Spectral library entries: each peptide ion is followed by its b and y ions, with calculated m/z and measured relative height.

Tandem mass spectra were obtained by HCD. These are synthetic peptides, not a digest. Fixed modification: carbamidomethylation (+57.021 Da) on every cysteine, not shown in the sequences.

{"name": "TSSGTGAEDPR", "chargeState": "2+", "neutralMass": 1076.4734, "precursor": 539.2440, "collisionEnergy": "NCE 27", "mz": [175.119, 189.087, 272.172, 516.241, 644.300, 802.369, 806.316, 889.401], "int": [5, 24, 100, 7, 21, 20, 11, 29], "annotation": ["y1", "b2", "y2", "y4", "y6", "y8", "b9", "y9"]}

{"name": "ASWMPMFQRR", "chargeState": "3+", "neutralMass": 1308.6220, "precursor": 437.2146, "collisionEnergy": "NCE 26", "mz": [159.076, 175.119, 417.724, 483.244, 576.284, 619.800], "int": [34, 11, 86, 71, 100, 55], "annotation": ["b2", "y1", "y6^2", "y7^2", "y8^2", "y9^2"]}

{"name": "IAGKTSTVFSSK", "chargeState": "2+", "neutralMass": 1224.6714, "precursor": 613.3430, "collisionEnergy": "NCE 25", "mz": [147.113, 185.128, 234.145, 242.150, 321.177, 370.245, 468.245, 471.293, 492.772, 496.774, 521.282, 556.801, 558.325, 567.314, 659.372, 668.361, 755.393, 758.441, 856.441, 905.509, 984.536, 992.541, 1041.557, 1079.573, 1112.595], "int": [8, 20, 13, 5, 14, 14, 15, 10, 10, 1, 96, 100, 3, 5, 2, 7, 25, 8, 78, 5, 4, 5, 36, 4, 7], "annotation": ["y1", "b2", "y2", "b3", "y3", "b4", "y4", "b5", "y9^2", "b10^2", "y10^2", "y11^2", "b6", "y5", "b7", "y6", "y7", "b8", "y8", "b9", "y9", "b10", "y10", "b11", "y11"]}

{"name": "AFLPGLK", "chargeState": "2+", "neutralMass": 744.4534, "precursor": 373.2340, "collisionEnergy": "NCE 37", "mz": [147.113, 219.113, 260.197, 317.218, 332.197, 429.250], "int": [100, 33, 23, 21, 56, 15], "annotation": ["y1", "b2", "y2", "y3", "b3", "b4"]}

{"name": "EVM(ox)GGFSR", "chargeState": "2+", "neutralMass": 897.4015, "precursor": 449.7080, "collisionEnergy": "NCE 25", "mz": [175.119, 229.118, 262.151, 335.652, 376.154, 385.187, 466.241, 523.262, 670.298, 769.366], "int": [4, 7, 13, 52, 3, 6, 17, 100, 36, 1], "annotation": ["y1", "b2", "y2", "y6^2", "b3", "y7^2", "y4", "y5", "y6", "y7"]}

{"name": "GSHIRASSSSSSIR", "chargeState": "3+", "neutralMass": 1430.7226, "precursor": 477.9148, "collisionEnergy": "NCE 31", "mz": [145.061, 175.119, 276.156, 282.120, 288.203, 311.675, 355.191, 375.235, 395.204, 398.707, 442.223, 462.267, 485.739, 519.270, 549.299, 551.305, 575.812, 636.331, 644.342, 723.363, 796.406, 810.395, 881.432], "int": [3, 14, 7, 16, 3, 5, 10, 8, 2, 8, 5, 18, 4, 28, 22, 2, 100, 17, 43, 9, 2, 3, 3], "annotation": ["b2", "y1", "b5^2", "b3", "y2", "b6^2", "b7^2", "y3", "b4", "b8^2", "b9^2", "y4", "b10^2", "y10^2", "y5", "b5", "y11^2", "y6", "y12^2", "y7", "b8", "y8", "y9"]}